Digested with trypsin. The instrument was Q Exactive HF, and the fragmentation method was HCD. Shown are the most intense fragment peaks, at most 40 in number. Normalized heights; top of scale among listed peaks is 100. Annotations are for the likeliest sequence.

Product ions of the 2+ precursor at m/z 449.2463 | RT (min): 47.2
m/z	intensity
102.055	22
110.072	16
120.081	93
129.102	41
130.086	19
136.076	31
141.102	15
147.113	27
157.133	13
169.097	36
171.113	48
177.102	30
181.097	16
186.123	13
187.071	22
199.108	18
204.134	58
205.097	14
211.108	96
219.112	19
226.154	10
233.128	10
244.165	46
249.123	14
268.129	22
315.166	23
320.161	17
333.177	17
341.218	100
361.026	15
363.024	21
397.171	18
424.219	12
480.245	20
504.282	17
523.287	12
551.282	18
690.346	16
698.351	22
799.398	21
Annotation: 120.081 [immonium F], 129.102 [y(1)-H2O], 130.086 [y(1)-NH3], 136.076 [immonium Y], 147.113 [y(1)], 177.102 [a(2)], 186.123 [y(2)-H2O], 204.134 [y(2)], 205.097 [b(2)], 320.161 [int(VGY)], 424.219 [y(4)], 523.287 [y(5)]
Rank 1: GFAVVGYGK (confidence 99%)
PTMs: none
Calculated monoisotopic mass: 896.4756 Da
Error: +2.7 ppm
Intensity explained: 33%
Neutral mass: 896.478 Da
Stretches of unproven order: G1-F2, A3-V4, G6-Y7